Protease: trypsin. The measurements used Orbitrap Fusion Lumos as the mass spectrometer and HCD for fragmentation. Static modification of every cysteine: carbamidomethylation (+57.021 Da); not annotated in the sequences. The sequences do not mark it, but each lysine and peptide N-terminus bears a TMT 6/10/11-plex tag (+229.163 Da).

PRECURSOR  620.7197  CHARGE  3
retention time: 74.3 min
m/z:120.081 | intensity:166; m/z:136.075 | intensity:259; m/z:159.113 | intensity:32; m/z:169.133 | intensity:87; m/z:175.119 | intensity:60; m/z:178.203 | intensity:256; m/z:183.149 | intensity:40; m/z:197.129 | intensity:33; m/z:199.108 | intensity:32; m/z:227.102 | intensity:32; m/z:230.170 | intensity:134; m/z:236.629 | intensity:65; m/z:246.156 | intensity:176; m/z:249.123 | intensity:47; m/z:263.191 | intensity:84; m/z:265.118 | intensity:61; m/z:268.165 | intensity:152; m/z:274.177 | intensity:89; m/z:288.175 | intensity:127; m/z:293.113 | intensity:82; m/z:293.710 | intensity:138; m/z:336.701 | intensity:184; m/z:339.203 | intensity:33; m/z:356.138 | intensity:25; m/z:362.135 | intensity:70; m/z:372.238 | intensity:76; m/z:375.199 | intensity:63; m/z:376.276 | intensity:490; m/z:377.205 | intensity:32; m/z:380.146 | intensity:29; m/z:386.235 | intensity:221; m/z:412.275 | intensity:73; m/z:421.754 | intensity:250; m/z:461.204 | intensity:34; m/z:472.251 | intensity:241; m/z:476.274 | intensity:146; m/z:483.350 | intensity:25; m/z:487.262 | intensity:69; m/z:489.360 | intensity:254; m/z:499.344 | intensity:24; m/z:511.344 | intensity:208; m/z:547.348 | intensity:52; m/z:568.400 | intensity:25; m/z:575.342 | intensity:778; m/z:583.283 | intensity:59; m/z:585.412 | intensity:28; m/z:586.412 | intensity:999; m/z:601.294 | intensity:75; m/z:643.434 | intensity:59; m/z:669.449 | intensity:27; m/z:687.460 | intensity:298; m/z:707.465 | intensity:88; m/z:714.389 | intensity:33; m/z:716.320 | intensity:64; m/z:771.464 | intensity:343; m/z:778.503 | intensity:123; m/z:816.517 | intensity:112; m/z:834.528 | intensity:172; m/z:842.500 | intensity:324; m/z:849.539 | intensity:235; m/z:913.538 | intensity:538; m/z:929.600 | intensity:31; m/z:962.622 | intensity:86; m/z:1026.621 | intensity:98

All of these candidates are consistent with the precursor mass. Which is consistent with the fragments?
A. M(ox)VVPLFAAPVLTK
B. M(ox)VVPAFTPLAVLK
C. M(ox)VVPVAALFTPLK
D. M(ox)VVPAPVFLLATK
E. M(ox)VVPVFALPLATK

Final answer: C, M(ox)VVPVAALFTPLK.

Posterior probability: 99%
Identified fragments:
ion	m/z
imm(F)	120.08
internal-VP-CO	169.13
internal-VP	197.13
internal-TP	199.11
cleaved tag	230.17
internal-FT	249.12
internal-PVA	268.17
y3²⁺	293.71
internal-PVAA	339.20
y1	376.28
b1	377.21
b2-CH4SO	412.28
b2	476.27
y2	489.36
b3-CH4SO	511.34
a3	547.35
y3-H2O	568.40
b3	575.34
y3	586.41
y4-H2O	669.45
y4	687.46
b5-CH4SO	707.47
b5	771.46
b6-CH4SO	778.50
y5-H2O	816.52
y5	834.53
b6	842.50
b7-CH4SO	849.54
b7	913.54
y6-H2O	929.60
b8-CH4SO	962.62
b8	1026.62